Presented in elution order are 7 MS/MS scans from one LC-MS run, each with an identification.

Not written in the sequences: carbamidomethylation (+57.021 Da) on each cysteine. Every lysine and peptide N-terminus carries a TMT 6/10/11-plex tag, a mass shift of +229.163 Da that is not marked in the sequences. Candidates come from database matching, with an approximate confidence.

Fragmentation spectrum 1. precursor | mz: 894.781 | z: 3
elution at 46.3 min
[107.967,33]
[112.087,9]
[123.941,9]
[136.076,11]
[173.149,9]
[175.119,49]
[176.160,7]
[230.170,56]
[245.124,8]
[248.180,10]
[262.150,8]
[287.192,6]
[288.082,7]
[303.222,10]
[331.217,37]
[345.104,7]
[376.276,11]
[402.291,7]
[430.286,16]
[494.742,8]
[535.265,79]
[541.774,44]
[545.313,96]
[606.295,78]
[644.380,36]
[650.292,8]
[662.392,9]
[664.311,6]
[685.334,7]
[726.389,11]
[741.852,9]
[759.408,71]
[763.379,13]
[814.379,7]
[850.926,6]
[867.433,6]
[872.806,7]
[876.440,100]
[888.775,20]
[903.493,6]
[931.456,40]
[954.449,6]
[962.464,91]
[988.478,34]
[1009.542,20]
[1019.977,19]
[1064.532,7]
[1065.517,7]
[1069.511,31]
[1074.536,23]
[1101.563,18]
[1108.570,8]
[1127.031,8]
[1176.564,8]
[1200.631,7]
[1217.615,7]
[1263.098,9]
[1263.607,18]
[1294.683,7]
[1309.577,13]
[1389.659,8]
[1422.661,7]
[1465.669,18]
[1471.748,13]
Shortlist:
1. TVDVN[+0.9840]GDGLVGVDEYRLDCISR 0.99
Residues whose order the peaks leave open: G6-D7, G11-D13, Y15-R16, C19-I20
Annotated peaks:
[107.967,33] "none"
[112.087,9] "Imm-R-NH3"
[123.941,9] "none"
[136.076,11] "Imm-Y"
[173.149,9] "none"
[175.119,49] "y1"
[176.160,7] "none"
[230.170,56] "whole tag"
[245.124,8] "y2-NH3"
[248.180,10] "none"
[262.150,8] "y2"
[287.192,6] "none"
[288.082,7] "int(N[+0.9840]GD)"
[303.222,10] "a1"
[331.217,37] "b1"
[345.104,7] "int(N[+0.9840]GDG)"
[376.276,11] "none"
[402.291,7] "a2"
[430.286,16] "b2"
[494.742,8] "none"
[535.265,79] "y4"
[541.774,44] "y8++"
[545.313,96] "b3"
[606.295,78] "y9++"
[644.380,36] "b4"
[650.292,8] "y5"
[662.392,9] "none"
[664.311,6] "none"
[685.334,7] "none"
[726.389,11] "none"
[741.852,9] "y12++"
[759.408,71] "b5"
[763.379,13] "y6"
[814.379,7] "none"
[850.926,6] "none"
[867.433,6] "y15-H2O++"
[872.806,7] "none"
[876.440,100] "y15++"
[888.775,20] "precursor-H2O+++"
[903.493,6] "none"
[931.456,40] "b7"
[954.449,6] "none"
[962.464,91] "y17++"
[988.478,34] "b8"
[1009.542,20] "none"
[1019.977,19] "y18++"
[1064.532,7] "y8-H2O"
[1065.517,7] "y8-NH3"
[1069.511,31] "y19++"
[1074.536,23] "b18++"
[1101.563,18] "b9"
[1108.570,8] "none"
[1127.031,8] "y20++"
[1176.564,8] "y21++"
[1200.631,7] "b10"
[1217.615,7] "none"
[1263.098,9] "none"
[1263.607,18] "none"
[1294.683,7] "none"
[1309.577,13] "y10-NH3"
[1389.659,8] "none"
[1422.661,7] "none"
[1465.669,18] "y12-NH3"
[1471.748,13] "b13"

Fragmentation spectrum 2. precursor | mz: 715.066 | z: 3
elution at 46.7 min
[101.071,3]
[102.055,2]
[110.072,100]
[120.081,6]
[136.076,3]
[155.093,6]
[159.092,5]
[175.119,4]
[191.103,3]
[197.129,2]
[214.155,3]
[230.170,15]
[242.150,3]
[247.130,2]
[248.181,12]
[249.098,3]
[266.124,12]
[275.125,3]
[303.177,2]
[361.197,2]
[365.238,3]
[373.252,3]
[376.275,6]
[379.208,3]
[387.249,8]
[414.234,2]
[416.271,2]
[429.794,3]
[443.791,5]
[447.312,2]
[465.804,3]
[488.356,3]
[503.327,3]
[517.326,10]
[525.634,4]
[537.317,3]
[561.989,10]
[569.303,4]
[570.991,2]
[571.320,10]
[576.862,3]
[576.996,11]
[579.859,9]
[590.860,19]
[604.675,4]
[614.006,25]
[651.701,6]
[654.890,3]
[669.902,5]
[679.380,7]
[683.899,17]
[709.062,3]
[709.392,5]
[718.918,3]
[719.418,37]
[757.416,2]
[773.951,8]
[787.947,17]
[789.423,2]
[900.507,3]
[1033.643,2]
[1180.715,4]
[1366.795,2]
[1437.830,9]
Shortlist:
1. KGELFFWAHHQLTA 0.99
Residues whose order the peaks leave open: K1-E3, H10-L12, T13-A14
Annotated peaks:
[101.071,3] "Imm-Q"
[102.055,2] "Imm-E"
[110.072,100] "Imm-H"
[120.081,6] "Imm-F"
[136.076,3] "none"
[155.093,6] "none"
[159.092,5] "Imm-W"
[175.119,4] "none"
[191.103,3] "y2"
[197.129,2] "none"
[214.155,3] "int(QL-CO)"
[230.170,15] "whole tag"
[242.150,3] "int(QL)"
[247.130,2] "int(HH-CO)"
[248.181,12] "none"
[249.098,3] "none"
[266.124,12] "int(HQ)"
[275.125,3] "int(HH)"
[303.177,2] "none"
[361.197,2] "none"
[365.238,3] "none"
[373.252,3] "none"
[376.275,6] "none"
[379.208,3] "int(HQL)"
[387.249,8] "b3++"
[414.234,2] "y4-H2O"
[416.271,2] "none"
[429.794,3] "none"
[443.791,5] "b4++"
[447.312,2] "none"
[465.804,3] "none"
[488.356,3] "none"
[503.327,3] "none"
[517.326,10] "b5++"
[525.634,4] "none"
[537.317,3] "none"
[561.989,10] "none"
[569.303,4] "y5"
[570.991,2] "none"
[571.320,10] "none"
[576.862,3] "none"
[576.996,11] "none"
[579.859,9] "none"
[590.860,19] "b6++"
[604.675,4] "none"
[614.006,25] "none"
[651.701,6] "none"
[654.890,3] "none"
[669.902,5] "none"
[679.380,7] "none"
[683.899,17] "b7++"
[709.062,3] "precursor-H2O+++"
[709.392,5] "precursor-NH3+++"
[718.918,3] "none"
[719.418,37] "b8++"
[757.416,2] "none"
[773.951,8] "none"
[787.947,17] "b9++"
[789.423,2] "none"
[900.507,3] "none"
[1033.643,2] "b5"
[1180.715,4] "b6"
[1366.795,2] "b7"
[1437.830,9] "b8"

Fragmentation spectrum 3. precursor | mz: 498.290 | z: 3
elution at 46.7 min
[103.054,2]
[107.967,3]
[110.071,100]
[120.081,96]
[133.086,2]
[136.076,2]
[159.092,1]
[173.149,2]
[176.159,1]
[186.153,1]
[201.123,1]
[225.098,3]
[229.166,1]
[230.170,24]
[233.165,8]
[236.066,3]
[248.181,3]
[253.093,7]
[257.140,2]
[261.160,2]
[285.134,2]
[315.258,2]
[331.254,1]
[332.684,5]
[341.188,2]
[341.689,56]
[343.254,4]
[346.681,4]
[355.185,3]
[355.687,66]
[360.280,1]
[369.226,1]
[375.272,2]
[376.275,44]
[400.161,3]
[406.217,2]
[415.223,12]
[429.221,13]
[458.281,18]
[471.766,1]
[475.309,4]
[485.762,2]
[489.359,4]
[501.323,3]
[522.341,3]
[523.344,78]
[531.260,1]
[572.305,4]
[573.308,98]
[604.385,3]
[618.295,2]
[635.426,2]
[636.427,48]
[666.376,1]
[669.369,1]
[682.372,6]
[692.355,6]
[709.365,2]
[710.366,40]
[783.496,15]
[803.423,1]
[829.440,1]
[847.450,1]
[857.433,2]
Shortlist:
1. IDDHFLFK 0.99
Residues whose order the peaks leave open: none
Annotated peaks:
[103.054,2] "none"
[107.967,3] "none"
[110.071,100] "Imm-H"
[120.081,96] "Imm-F"
[133.086,2] "none"
[136.076,2] "none"
[159.092,1] "none"
[173.149,2] "none"
[176.159,1] "none"
[186.153,1] "none"
[201.123,1] "none"
[225.098,3] "int(DH-CO)"
[229.166,1] "none"
[230.170,24] "whole tag"
[233.165,8] "int(FL-CO)"
[236.066,3] "none"
[248.181,3] "none"
[253.093,7] "int(DH)"
[257.140,2] "int(HF-CO)"
[261.160,2] "int(FL)"
[285.134,2] "int(HF)"
[315.258,2] "a1"
[331.254,1] "none"
[332.684,5] "none"
[341.188,2] "none"
[341.689,56] "none"
[343.254,4] "b1"
[346.681,4] "b4-H2O++"
[355.185,3] "none"
[355.687,66] "b4++"
[360.280,1] "none"
[369.226,1] "none"
[375.272,2] "none"
[376.275,44] "y1"
[400.161,3] "int(DHF)"
[406.217,2] "none"
[415.223,12] "none"
[429.221,13] "b5++"
[458.281,18] "b2"
[471.766,1] "none"
[475.309,4] "none"
[485.762,2] "b6++"
[489.359,4] "none"
[501.323,3] "none"
[522.341,3] "none"
[523.344,78] "y2"
[531.260,1] "none"
[572.305,4] "none"
[573.308,98] "b3"
[604.385,3] "none"
[618.295,2] "none"
[635.426,2] "none"
[636.427,48] "y3"
[666.376,1] "none"
[669.369,1] "none"
[682.372,6] "a4"
[692.355,6] "b4-H2O"
[709.365,2] "none"
[710.366,40] "b4"
[783.496,15] "y4"
[803.423,1] "none"
[829.440,1] "a5"
[847.450,1] "none"
[857.433,2] "b5"

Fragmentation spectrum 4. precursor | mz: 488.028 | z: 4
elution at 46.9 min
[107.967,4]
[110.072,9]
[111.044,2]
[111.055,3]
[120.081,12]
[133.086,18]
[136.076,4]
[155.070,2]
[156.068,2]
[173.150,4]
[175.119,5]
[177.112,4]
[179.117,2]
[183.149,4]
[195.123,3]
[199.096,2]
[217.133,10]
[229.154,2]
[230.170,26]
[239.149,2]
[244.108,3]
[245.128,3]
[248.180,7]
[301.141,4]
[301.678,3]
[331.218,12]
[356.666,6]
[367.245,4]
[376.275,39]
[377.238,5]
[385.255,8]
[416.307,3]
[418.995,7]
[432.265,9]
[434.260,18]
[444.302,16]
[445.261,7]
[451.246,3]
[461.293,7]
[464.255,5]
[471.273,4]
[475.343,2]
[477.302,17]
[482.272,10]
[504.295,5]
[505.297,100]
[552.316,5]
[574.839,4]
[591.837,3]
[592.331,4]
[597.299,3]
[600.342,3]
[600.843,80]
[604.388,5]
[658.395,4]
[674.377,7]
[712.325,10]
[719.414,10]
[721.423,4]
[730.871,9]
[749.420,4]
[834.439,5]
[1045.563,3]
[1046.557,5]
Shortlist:
1. FGAPFPIRN[+0.9840]DDIK 0.99
Residues whose order the peaks leave open: I7-R8
Annotated peaks:
[107.967,4] "none"
[110.072,9] "none"
[111.044,2] "none"
[111.055,3] "none"
[120.081,12] "Imm-F"
[133.086,18] "none"
[136.076,4] "none"
[155.070,2] "none"
[156.068,2] "none"
[173.150,4] "none"
[175.119,5] "none"
[177.112,4] "none"
[179.117,2] "none"
[183.149,4] "none"
[195.123,3] "none"
[199.096,2] "none"
[217.133,10] "int(PF-CO)"
[229.154,2] "none"
[230.170,26] "whole tag"
[239.149,2] "none"
[244.108,3] "none"
[245.128,3] "int(PF)"
[248.180,7] "none"
[301.141,4] "none"
[301.678,3] "none"
[331.218,12] "none"
[356.666,6] "none"
[367.245,4] "int(PIR)"
[376.275,39] "y1"
[377.238,5] "b1"
[385.255,8] "none"
[416.307,3] "none"
[418.995,7] "none"
[432.265,9] "none"
[434.260,18] "b2"
[444.302,16] "none"
[445.261,7] "none"
[451.246,3] "none"
[461.293,7] "none"
[464.255,5] "none"
[471.273,4] "none"
[475.343,2] "none"
[477.302,17] "a3"
[482.272,10] "y10+++"
[504.295,5] "none"
[505.297,100] "b3"
[552.316,5] "y7++"
[574.839,4] "none"
[591.837,3] "y8-H2O++"
[592.331,4] "y8-NH3++"
[597.299,3] "int(PIRN[+0.9840]D)"
[600.342,3] "none"
[600.843,80] "y8++"
[604.388,5] "y3"
[658.395,4] "none"
[674.377,7] "y9++"
[712.325,10] "int(PIRN[+0.9840]DD)"
[719.414,10] "y4"
[721.423,4] "a5"
[730.871,9] "b11++"
[749.420,4] "b5"
[834.439,5] "y5"
[1045.563,3] "none"
[1046.557,5] "none"

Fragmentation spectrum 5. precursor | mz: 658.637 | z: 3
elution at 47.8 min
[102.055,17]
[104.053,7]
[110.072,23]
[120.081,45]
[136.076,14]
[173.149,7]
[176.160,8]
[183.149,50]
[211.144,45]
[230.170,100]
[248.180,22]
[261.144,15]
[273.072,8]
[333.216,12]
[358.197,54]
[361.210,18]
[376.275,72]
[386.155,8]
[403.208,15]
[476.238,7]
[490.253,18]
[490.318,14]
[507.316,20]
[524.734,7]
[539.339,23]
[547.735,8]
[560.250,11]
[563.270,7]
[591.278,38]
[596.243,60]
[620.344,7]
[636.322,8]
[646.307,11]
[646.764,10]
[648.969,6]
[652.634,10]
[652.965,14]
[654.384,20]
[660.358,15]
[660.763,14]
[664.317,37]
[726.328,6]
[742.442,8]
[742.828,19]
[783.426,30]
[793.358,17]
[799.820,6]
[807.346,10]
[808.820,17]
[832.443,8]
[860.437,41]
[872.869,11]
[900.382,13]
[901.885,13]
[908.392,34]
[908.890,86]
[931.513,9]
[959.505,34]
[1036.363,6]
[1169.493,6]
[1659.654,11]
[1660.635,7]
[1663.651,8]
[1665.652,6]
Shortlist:
1. MESSENFDEFMK, carrying a sodium ion in place of a proton (+21.982 Da) at an undetermined site 0.90
Annotated peaks:
[102.055,17] "Imm-E"
[104.053,7] "Imm-M"
[110.072,23] "none"
[120.081,45] "Imm-F"
[136.076,14] "none"
[173.149,7] "none"
[176.160,8] "none"
[183.149,50] "none"
[211.144,45] "none"
[230.170,100] "whole tag"
[248.180,22] "none"
[261.144,15] "none"
[273.072,8] "none"
[333.216,12] "a1"
[358.197,54] "none"
[361.210,18] "b1"
[376.275,72] "y1"
[386.155,8] "none"
[403.208,15] "none"
[476.238,7] "none"
[490.253,18] "b2"
[490.318,14] "none"
[507.316,20] "y2"
[524.734,7] "none"
[539.339,23] "none"
[547.735,8] "none"
[560.250,11] "none"
[563.270,7] "none"
[591.278,38] "y7++"
[596.243,60] "none"
[620.344,7] "none"
[636.322,8] "a4"
[646.307,11] "b4-H2O"
[646.764,10] "none"
[648.969,6] "none"
[652.634,10] "precursor-H2O+++"
[652.965,14] "precursor-NH3+++"
[654.384,20] "y3"
[660.358,15] "none"
[660.763,14] "none"
[664.317,37] "b4"
[726.328,6] "none"
[742.442,8] "none"
[742.828,19] "y10++"
[783.426,30] "y4"
[793.358,17] "b5"
[799.820,6] "none"
[807.346,10] "y11++"
[808.820,17] "none"
[832.443,8] "none"
[860.437,41] "none"
[872.869,11] "none"
[900.382,13] "none"
[901.885,13] "none"
[908.392,34] "none"
[908.890,86] "none"
[931.513,9] "none"
[959.505,34] "none"
[1036.363,6] "none"
[1169.493,6] "none"
[1659.654,11] "none"
[1660.635,7] "none"
[1663.651,8] "none"
[1665.652,6] "none"

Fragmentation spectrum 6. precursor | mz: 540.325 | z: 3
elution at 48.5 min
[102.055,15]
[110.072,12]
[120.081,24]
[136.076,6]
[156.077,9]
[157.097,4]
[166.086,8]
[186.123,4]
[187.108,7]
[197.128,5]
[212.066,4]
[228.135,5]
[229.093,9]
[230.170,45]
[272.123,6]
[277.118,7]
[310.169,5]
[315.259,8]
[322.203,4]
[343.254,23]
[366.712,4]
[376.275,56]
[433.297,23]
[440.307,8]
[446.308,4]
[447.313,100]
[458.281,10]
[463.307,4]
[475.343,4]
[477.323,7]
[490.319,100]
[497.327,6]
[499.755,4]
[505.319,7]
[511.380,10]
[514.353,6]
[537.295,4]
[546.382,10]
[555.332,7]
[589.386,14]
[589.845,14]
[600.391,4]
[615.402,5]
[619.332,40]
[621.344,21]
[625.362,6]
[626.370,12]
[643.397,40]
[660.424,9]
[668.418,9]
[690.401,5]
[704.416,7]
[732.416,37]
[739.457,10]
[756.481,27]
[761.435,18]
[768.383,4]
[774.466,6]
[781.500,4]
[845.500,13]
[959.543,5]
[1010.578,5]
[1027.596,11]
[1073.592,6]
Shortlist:
1. IM[+15.9949]ELINNVAK 0.99
Residues whose order the peaks leave open: M2-E3
Annotated peaks:
[102.055,15] "Imm-E"
[110.072,12] "none"
[120.081,24] "none"
[136.076,6] "none"
[156.077,9] "none"
[157.097,4] "none"
[166.086,8] "none"
[186.123,4] "none"
[187.108,7] "none"
[197.128,5] "none"
[212.066,4] "none"
[228.135,5] "none"
[229.093,9] "none"
[230.170,45] "whole tag"
[272.123,6] "none"
[277.118,7] "none"
[310.169,5] "none"
[315.259,8] "a1"
[322.203,4] "y4-NH3++"
[343.254,23] "b1"
[366.712,4] "none"
[376.275,56] "y1"
[433.297,23] "none"
[440.307,8] "none"
[446.308,4] "none"
[447.313,100] "y2"
[458.281,10] "none"
[463.307,4] "none"
[475.343,4] "none"
[477.323,7] "none"
[490.319,100] "none"
[497.327,6] "none"
[499.755,4] "none"
[505.319,7] "none"
[511.380,10] "none"
[514.353,6] "none"
[537.295,4] "none"
[546.382,10] "y3"
[555.332,7] "b3-CH4SO"
[589.386,14] "none"
[589.845,14] "none"
[600.391,4] "none"
[615.402,5] "none"
[619.332,40] "b3"
[621.344,21] "none"
[625.362,6] "none"
[626.370,12] "none"
[643.397,40] "y4-NH3"
[660.424,9] "y4"
[668.418,9] "b4-CH4SO"
[690.401,5] "none"
[704.416,7] "a4"
[732.416,37] "b4"
[739.457,10] "none"
[756.481,27] "none"
[761.435,18] "none"
[768.383,4] "none"
[774.466,6] "y5"
[781.500,4] "b5-CH4SO"
[845.500,13] "b5"
[959.543,5] "b6"
[1010.578,5] "none"
[1027.596,11] "none"
[1073.592,6] "b7"

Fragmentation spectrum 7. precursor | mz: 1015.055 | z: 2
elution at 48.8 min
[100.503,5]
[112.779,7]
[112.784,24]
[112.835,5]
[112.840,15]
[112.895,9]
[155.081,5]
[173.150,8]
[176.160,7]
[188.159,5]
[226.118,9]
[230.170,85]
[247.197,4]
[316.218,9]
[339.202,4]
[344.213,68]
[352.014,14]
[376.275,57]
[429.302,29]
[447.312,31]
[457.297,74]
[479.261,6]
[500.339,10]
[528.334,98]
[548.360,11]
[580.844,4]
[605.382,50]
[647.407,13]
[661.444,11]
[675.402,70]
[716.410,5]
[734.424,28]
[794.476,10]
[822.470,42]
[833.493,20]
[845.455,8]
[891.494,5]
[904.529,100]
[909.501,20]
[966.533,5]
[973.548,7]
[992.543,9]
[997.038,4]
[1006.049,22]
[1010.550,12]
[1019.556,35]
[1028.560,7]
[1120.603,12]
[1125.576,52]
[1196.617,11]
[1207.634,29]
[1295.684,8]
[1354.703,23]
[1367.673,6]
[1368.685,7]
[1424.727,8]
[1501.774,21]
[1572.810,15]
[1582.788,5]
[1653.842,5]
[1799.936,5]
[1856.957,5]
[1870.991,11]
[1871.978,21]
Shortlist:
1. NLAFFSTN[+0.9840]AVEGTAK 0.99
Residues whose order the peaks leave open: none
Annotated peaks:
[100.503,5] "none"
[112.779,7] "none"
[112.784,24] "none"
[112.835,5] "none"
[112.840,15] "none"
[112.895,9] "none"
[155.081,5] "none"
[173.150,8] "none"
[176.160,7] "none"
[188.159,5] "none"
[226.118,9] "none"
[230.170,85] "whole tag"
[247.197,4] "none"
[316.218,9] "a1"
[339.202,4] "none"
[344.213,68] "b1"
[352.014,14] "none"
[376.275,57] "y1"
[429.302,29] "a2"
[447.312,31] "y2"
[457.297,74] "b2"
[479.261,6] "none"
[500.339,10] "a3"
[528.334,98] "b3"
[548.360,11] "y3"
[580.844,4] "none"
[605.382,50] "y4"
[647.407,13] "a4"
[661.444,11] "none"
[675.402,70] "b4"
[716.410,5] "y5-H2O"
[734.424,28] "y5"
[794.476,10] "a5"
[822.470,42] "b5"
[833.493,20] "y6"
[845.455,8] "none"
[891.494,5] "b6-H2O"
[904.529,100] "y7"
[909.501,20] "b6"
[966.533,5] "none"
[973.548,7] "none"
[992.543,9] "b7-H2O"
[997.038,4] "none"
[1006.049,22] "precursor-H2O++"
[1010.550,12] "b7"
[1019.556,35] "y8"
[1028.560,7] "none"
[1120.603,12] "y9"
[1125.576,52] "b8"
[1196.617,11] "b9"
[1207.634,29] "y10"
[1295.684,8] "b10"
[1354.703,23] "y11"
[1367.673,6] "none"
[1368.685,7] "none"
[1424.727,8] "b11"
[1501.774,21] "y12"
[1572.810,15] "y13"
[1582.788,5] "b13"
[1653.842,5] "b14"
[1799.936,5] "none"
[1856.957,5] "none"
[1870.991,11] "none"
[1871.978,21] "none"

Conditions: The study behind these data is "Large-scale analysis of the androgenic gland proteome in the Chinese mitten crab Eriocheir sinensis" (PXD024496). The biological material was derived from Eriocheir sinensis. Sample details: material: androgenic gland. Peptides were generated by digestion with trypsin. The peptide ions were fragmented by HCD; the mass spectrometer was Q Exactive HF.